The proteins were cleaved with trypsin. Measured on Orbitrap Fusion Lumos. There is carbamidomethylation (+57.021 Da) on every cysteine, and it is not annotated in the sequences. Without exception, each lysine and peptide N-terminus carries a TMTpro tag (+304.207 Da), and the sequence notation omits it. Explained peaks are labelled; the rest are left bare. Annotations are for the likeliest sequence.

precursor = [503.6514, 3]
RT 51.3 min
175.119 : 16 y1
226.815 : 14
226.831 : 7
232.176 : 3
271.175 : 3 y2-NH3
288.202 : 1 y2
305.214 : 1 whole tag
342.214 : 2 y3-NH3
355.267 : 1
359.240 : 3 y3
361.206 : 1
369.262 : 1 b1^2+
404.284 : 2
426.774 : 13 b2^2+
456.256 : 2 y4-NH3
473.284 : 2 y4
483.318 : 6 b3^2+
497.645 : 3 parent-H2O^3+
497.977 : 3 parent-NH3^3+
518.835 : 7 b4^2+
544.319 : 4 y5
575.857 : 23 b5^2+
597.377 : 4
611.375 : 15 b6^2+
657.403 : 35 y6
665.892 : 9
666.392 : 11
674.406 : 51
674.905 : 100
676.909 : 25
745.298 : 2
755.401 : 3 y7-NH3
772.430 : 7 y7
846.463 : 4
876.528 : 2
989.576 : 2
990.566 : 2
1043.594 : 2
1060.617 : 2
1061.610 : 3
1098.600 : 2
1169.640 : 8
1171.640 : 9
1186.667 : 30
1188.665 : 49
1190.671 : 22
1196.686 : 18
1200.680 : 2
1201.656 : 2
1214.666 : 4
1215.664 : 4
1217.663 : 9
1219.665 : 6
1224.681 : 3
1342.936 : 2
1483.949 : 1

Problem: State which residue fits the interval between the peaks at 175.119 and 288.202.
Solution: Delta = 113.083; match: leucine or isoleucine (L/I) (residue mass 113.084).

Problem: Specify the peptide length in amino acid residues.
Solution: It contains 8 residues.

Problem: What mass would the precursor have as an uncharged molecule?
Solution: By the relation M = (m/z − 1.00728) × 3, M is 1507.932 Da.

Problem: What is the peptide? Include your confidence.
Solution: KDLANAIR
Conf.: confident, 99%
Runners-up: -

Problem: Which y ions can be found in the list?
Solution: y1, y2, y3, y4, y5, y6 and y7.

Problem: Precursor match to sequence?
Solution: Using the theoretical m/z of 503.6517, one obtains an error of -0.5 ppm.